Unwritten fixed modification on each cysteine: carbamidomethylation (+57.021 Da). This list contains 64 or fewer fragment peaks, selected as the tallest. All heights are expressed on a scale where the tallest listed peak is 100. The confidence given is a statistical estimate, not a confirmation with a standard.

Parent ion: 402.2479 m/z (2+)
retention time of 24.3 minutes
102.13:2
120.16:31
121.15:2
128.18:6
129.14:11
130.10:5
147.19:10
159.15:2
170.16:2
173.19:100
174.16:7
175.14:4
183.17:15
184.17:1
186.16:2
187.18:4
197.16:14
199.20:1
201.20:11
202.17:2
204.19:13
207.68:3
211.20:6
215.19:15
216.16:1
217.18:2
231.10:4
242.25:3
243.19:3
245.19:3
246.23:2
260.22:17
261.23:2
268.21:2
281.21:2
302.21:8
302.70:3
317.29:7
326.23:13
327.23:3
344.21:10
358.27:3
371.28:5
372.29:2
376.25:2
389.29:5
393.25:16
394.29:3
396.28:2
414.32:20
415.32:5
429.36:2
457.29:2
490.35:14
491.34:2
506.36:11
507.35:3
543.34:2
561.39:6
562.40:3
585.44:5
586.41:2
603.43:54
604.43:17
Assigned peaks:
147.19  y1 +K
260.22  y2 +L
389.29  y3 +E
490.35  y4 +T
603.43  y5 +L
201.20  b2 +SI
415.32  b4 +LT
129.14  y1-H2O
242.25  y2-H2O
371.28  y3-H2O
585.44  y5-H2O
183.17  b2-H2O
173.19  a2
393.25  p-H2O 2+
491.34  y4 13C
604.43  y5 13C
Candidate: SILTELK [99%]
Mods: none; Formula: C36H66N8O12; Calculated mass: 802.4800 Da; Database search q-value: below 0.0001; Source protein: SMC domain protein (Nmar_1213, A9A5V4); Order not fixed by the main ion series: S1-I2

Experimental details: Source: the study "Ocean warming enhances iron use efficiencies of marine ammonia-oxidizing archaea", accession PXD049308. The sample was prepared from Nitrosopumilus maritimus SCM1. Sample conditions: strain: SCM1; material: whole cells; medium: trace metal clean medium with 1 mM ammonia. The digestion used trypsin. The mass spectrometer used for acquisition was Orbitrap Fusion. Expect fragment mass errors of up to 0.5 m/z.